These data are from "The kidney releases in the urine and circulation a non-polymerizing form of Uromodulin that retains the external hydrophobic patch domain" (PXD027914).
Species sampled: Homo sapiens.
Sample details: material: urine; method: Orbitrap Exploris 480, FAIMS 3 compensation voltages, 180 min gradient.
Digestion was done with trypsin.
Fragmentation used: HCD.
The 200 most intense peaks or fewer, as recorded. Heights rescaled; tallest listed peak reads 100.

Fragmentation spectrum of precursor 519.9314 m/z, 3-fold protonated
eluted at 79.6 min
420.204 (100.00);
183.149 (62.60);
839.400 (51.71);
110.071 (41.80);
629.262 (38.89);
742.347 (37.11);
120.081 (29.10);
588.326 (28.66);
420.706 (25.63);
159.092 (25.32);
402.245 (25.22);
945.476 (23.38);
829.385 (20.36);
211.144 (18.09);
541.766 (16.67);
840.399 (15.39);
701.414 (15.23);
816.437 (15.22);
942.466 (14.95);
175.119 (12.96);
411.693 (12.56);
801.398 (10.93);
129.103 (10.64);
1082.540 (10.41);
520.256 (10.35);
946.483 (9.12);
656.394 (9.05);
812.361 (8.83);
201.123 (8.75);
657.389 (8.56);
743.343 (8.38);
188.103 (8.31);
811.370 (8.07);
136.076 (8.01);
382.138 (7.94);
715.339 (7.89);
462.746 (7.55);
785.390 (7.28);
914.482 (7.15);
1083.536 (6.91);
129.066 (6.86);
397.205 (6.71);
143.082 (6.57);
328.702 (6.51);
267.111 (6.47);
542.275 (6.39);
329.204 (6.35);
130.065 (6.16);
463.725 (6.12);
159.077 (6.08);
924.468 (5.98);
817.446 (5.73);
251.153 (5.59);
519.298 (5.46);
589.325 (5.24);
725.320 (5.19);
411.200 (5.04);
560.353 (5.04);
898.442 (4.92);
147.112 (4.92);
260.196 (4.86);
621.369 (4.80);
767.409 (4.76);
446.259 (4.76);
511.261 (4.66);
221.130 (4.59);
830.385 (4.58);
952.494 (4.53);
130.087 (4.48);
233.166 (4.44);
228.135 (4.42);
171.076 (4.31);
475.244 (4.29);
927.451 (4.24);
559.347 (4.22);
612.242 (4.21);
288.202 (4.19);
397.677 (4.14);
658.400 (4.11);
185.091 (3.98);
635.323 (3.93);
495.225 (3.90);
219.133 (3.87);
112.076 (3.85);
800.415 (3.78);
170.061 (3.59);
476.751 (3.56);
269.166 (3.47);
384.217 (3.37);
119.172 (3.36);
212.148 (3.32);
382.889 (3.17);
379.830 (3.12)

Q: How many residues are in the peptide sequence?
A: Length: 12 residues.

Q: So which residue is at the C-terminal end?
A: Arginine [R].

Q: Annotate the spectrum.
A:
* 175.119 = y1
* 288.202 = y2
* 402.245 = y3
* 588.326 = y4
* 701.414 = y5
* 816.437 = y6
* 945.476 = y7
* 1082.540 = y8
* 541.766 = y8++
* 742.347 = b6
* 725.320 = b6-NH3
* 188.103 = a2
* 382.138 = HED internal
* 110.071 = imm H
* 120.081 = imm F
* 159.092 = imm W
* 589.325 = y4 isotope
* 817.446 = y6 isotope
* 946.483 = y7 isotope
* 1083.536 = y8 isotope

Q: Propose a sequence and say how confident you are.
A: NTFIHEDIWNIR, almost certain, 99%

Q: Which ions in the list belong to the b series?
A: b6.

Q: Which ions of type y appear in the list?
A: y1, y2, y3, y4, y5, y6, y7 and y8.

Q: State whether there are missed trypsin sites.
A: No.